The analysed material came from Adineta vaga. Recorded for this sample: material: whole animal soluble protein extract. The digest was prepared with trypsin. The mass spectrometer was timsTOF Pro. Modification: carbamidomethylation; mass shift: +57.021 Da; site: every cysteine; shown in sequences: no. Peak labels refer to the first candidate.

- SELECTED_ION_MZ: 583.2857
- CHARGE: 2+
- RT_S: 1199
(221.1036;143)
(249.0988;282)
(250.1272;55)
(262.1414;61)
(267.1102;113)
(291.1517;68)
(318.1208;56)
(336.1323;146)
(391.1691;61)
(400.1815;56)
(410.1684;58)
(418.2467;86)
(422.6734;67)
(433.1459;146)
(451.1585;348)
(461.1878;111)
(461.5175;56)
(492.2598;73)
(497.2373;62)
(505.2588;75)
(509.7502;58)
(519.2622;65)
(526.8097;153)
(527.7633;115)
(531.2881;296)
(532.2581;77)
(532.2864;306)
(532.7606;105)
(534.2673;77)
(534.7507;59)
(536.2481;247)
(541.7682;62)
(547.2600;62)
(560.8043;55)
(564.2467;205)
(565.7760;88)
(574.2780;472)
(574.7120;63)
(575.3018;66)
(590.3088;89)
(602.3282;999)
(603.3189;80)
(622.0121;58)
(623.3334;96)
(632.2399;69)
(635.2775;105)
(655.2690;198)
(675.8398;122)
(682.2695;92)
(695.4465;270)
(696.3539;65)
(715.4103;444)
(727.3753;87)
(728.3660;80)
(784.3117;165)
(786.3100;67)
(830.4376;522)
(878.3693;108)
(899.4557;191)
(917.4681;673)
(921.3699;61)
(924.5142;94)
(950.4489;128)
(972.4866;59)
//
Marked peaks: [(531.2881, "y4"), (602.3282, "y5"), (715.4103, "y6"), (830.4376, "y7"), (917.4681, "y8"), (527.7633, "y9²⁺"), (249.0988, "b2"), (336.1323, "b3"), (451.1585, "b4"), (564.2467, "b5"), (635.2775, "b6"), (878.3693, "b8"), (899.4557, "y8-H2O"), (519.2622, "y9-NH3²⁺"), (318.1208, "b3-H2O"), (433.1459, "b4-H2O"), (221.1036, "a2"), (536.2481, "a5"), (574.2780, "parent-H2O²⁺")]
Sequences that fit: {"[Glu->pyro-Glu]-EHSDLANELR": "85%"}
Mods: cyclisation to pyroglutamate on the N-terminus | Monoisotopic mass: 1164.5523 Da | Cleavages seen: 7 of 9 | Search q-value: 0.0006 | Precursor neutral mass: 1164.557 Da | Order taken from the database: N7-E8, L9-R10